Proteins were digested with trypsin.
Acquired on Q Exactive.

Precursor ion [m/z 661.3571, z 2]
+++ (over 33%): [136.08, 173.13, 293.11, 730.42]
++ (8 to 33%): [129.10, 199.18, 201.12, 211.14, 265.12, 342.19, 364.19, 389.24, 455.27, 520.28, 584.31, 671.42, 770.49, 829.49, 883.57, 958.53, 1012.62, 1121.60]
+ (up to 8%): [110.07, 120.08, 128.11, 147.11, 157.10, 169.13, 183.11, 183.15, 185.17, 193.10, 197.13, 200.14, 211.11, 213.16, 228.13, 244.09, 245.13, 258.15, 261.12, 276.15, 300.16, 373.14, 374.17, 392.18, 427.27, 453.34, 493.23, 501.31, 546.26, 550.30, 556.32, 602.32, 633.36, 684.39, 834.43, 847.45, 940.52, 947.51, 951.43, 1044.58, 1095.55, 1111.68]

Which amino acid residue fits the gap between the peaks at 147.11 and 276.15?
The observed gap, 129.04, agrees with the residue mass of glutamate (E), 129.04.

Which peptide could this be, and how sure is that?
SIYEVPLMLEK
ID confidence: high, 99%

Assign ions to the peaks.
129.10 is y1-H2O | 136.08 is Imm-Y | 147.11 is y1 | 169.13 is internal-VP-CO | 173.13 is a2 | 183.11 is b2-H2O | 183.15 is internal-PL-CO | 197.13 is internal-VP | 201.12 is b2 | 211.14 is internal-PL | 245.13 is internal-LM | 258.15 is y2-H2O | 265.12 is internal-YE-CO | 276.15 is y2 | 293.11 is internal-YE | 342.19 is internal-PLM | 364.19 is b3 | 374.17 is internal-MLE | 389.24 is y3 | 392.18 is internal-YEV | 455.27 is internal-PLML | 493.23 is b4 | 520.28 is y4 | 584.31 is internal-PLMLE | 633.36 is y5 | 730.42 is y6 | 829.49 is y7 | 940.52 is y8-H2O | 958.53 is y8 | 1121.60 is y9

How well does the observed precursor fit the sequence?
-0.2 ppm, based on a calculated m/z of 661.3572.

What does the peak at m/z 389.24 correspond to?
The identity of the m/z 389.24 peak is y3: the last 3 residues (LEK), charge 1+.